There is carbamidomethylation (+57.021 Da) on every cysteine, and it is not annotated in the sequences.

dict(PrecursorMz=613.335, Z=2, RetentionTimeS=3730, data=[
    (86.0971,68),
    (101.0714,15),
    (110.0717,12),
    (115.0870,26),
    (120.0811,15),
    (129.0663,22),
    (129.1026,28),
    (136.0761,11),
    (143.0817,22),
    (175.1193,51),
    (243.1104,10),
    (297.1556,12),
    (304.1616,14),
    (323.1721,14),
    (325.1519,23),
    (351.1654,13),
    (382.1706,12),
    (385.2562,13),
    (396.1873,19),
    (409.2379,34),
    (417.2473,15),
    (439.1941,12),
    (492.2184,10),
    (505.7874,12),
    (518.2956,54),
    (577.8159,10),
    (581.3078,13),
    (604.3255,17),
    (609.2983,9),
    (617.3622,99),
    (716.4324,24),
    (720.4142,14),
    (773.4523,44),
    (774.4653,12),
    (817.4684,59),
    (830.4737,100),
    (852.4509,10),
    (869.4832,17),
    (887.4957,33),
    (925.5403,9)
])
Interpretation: AGN[-17.0265]LGGGVVTIER
Assignment confidence: toss-up
Competing matches: nothing close
Labelled peaks: Imm-L/I at 86.0971, a2 at 101.0714, b2 at 129.0663, y1 at 175.1193, y2 at 304.1616, internal GN[-17.0265]LG at 325.1519, b5 at 396.1873, y3 at 417.2473, b7-H2O at 492.2184, y4 at 518.2956, y12^2 at 577.8159, a8 at 581.3078, prec-H2O^2 at 604.3255, b8 at 609.2983, y5 at 617.3622, y6 at 716.4324, y7 at 773.4523, y8 at 830.4737, y9-H2O at 869.4832, y9 at 887.4957

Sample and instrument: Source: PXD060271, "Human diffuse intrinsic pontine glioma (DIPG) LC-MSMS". Sample species: Homo sapiens. Conditions of this sample: material: cells; extract: anti-Flag immunoprecipitation. Digestion: trypsin. Recorded with HCD fragmentation (instrument: Q Exactive HF).